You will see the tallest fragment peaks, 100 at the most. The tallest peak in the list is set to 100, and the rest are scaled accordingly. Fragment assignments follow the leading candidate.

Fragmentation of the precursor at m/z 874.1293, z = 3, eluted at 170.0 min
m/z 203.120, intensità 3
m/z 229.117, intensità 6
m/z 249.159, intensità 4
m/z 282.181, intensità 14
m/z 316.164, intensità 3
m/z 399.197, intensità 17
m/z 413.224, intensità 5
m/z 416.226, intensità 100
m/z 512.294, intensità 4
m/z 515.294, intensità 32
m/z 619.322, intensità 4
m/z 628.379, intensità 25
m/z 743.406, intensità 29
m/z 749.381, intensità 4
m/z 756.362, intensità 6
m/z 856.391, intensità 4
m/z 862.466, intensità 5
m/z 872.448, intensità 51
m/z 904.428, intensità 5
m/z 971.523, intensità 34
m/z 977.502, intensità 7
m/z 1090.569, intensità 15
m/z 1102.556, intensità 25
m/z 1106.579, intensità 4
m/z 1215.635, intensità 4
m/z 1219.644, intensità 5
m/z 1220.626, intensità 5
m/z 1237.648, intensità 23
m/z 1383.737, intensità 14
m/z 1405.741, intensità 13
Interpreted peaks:
* 416.226 = y4
* 515.294 = y5
* 628.379 = y6
* 743.406 = y7
* 872.448 = y8
* 971.523 = y9
* 1102.556 = y10
* 1215.635 = y11
* 1383.737 = y13
* 749.381 = b7
* 862.466 = b8
* 977.502 = b9
* 1090.569 = b10
* 1237.648 = b11
* 1405.741 = b13
* 399.197 = y4-NH3
* 316.164 = b3-H2O
* 1219.644 = b11-H2O
* 1220.626 = b11-NH3
* 249.159 = a2
* 229.117 = internal ID
* 282.181 = internal PAL
* 413.224 = internal PALM
* 512.294 = internal PALMV
Top candidate: LYGSTLNIDLFPALMVEDLVPGSR (prob. 0.99)
PTMs: none | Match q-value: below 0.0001 | Protein: Peroxidasin homolog (Pxdn, Q3UQ28) | Protein's organism: Mus musculus

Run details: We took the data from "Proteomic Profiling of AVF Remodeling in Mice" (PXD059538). The sample under study is from Mus musculus. The sample: material: inferior vena cava tissue; time: postoperative day 7. The protease used was trypsin. The experiment used Q Exactive HF as its mass spectrometer.